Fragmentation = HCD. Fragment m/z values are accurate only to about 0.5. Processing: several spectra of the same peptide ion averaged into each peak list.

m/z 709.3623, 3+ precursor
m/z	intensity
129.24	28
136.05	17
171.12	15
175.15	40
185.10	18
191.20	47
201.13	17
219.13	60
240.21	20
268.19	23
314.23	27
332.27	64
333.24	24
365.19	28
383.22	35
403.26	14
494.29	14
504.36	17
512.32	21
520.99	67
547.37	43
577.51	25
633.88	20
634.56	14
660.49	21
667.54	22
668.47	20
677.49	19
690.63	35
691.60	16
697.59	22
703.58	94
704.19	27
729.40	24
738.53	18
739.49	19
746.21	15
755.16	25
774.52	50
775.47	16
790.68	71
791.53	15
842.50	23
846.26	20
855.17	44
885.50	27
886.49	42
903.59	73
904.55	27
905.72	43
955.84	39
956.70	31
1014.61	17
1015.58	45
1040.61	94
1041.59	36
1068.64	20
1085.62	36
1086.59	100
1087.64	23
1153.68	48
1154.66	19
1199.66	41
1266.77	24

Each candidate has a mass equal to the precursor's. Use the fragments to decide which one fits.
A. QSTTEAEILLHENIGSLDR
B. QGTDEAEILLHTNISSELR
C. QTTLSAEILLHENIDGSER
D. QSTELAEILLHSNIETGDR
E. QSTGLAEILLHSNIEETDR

A fits best.

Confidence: 0.99
Peak labels:
175.15 y1
403.26 y3
520.99 y9++
547.37 y5 or b5
577.51 y10++
633.88 y11++
660.49 y6
690.63 y12++
703.58 parent-H2O+++
729.40 b7-H2O
746.21 y13-H2O++
755.16 y13++
774.52 y7
775.47 y7 isotope
790.68 y14++ or b14++
842.50 b8-H2O
846.26 y15-H2O++
855.17 y15++
885.50 y8-H2O
886.49 y8-NH3
903.59 y8
904.55 y8 isotope
905.72 y16++
955.84 y17++
1040.61 y9
1041.59 y9 isotope
1068.64 b10-H2O
1086.59 b10
1087.64 b10 isotope
1153.68 y10
1154.66 y10 isotope
1266.77 y11